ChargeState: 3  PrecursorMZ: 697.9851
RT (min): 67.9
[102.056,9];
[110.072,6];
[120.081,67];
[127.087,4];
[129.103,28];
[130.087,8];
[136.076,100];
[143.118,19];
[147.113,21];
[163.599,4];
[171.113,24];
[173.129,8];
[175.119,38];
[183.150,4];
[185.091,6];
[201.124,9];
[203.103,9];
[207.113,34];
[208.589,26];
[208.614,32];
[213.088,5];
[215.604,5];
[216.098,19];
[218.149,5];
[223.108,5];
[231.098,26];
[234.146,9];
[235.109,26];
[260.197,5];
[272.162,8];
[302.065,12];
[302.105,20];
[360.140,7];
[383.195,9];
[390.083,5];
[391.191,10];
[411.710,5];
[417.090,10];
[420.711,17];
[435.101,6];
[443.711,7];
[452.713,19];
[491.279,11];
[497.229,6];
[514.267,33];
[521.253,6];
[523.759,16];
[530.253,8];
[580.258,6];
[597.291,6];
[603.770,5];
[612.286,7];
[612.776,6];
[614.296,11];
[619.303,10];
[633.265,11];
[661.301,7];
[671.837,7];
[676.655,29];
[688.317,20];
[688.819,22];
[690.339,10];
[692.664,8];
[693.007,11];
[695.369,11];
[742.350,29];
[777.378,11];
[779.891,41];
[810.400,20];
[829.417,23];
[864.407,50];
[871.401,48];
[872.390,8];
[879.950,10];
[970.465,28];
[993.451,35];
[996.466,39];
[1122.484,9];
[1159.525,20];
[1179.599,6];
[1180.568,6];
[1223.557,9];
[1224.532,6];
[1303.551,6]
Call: RLEDM[Oxidation]KDSMVEQYFER
P(correct): 99%
Theoretical neutral mass: 2090.9401 Da
Intensity explained: 33%
Measured neutral mass: 2090.933 Da
Order not fixed by the main ion series: R1-D4, S8-M9, Y13-E15
Fragment assignments: 102.056 = imm(E); 120.081 = imm(F); 127.087 = b2-17^2+; 136.076 = imm(Y); 175.119 = y1; 443.711 = b7-18^2+; 452.713 = b7^2+; 497.229 = b4-17; 514.267 = b4; 614.296 = y4; 661.301 = b5; 676.655 = precursor-64^3+; 742.350 = y5; 871.401 = y6; 970.465 = y7; 1122.484 = b9; 1303.551 = y10

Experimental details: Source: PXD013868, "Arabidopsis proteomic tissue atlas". Sample organism: Arabidopsis thaliana. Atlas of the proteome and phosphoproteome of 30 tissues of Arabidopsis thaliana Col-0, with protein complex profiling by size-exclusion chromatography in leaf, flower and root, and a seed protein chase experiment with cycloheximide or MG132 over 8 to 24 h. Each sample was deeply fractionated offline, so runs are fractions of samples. The sample: strain: Columbia-0; genotype: wild type. Protein cleavage by trypsin. The peptide ions were fragmented by HCD; the mass spectrometer was Q Exactive HF.